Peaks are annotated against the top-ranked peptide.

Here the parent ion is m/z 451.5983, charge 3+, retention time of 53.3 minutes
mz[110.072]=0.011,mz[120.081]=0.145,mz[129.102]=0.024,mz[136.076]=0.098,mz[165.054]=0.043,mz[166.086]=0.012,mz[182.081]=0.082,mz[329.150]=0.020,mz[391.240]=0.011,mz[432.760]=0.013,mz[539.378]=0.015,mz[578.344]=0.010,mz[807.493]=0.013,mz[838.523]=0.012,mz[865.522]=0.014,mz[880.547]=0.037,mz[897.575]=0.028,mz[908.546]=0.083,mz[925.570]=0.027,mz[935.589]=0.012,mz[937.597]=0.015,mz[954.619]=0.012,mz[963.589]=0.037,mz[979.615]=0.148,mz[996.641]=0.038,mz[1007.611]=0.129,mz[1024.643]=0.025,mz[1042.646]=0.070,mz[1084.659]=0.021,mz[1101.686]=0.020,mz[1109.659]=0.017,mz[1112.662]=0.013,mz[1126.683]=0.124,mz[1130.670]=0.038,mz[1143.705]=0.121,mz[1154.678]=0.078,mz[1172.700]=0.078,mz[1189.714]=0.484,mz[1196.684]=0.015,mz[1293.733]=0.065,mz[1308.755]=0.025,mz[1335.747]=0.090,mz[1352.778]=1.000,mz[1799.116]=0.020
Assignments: y(1)+ = 182.081 | y(2)+ = 329.150 | y(9)+ = 1196.684 | b(4)+ = 539.378 | b(7)+ = 925.570 | b(8)+ = 1024.643 | b(6)-NH3+ = 807.493 | b(7)-NH3+ = 908.546 | b(8)-NH3+ = 1007.611 | b(9)-NH3+ = 1154.678 | a(7)+ = 897.575 | a(8)+ = 996.641 | precursor+ = 1352.778 | imm F = 120.081 | imm Y = 136.076
Proposed sequence: RLLRERTVFY [very strong]
Molecular formula: C62H101N19O15
Explained intensity: 53%
Protein match: Oligophrenin-1 (OPHN1, O60890)
Residues: 594-603
Taxon: Homo sapiens
Residues whose order the peaks leave open: L2-R4, E5-T7

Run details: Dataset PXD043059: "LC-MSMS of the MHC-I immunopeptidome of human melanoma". The sample analysed here came from Homo sapiens. Experimental condition: extract: MHC class I immunoprecipitated peptides. These are peptides measured without any protease digest. Tandem mass spectra were obtained on orbitrap.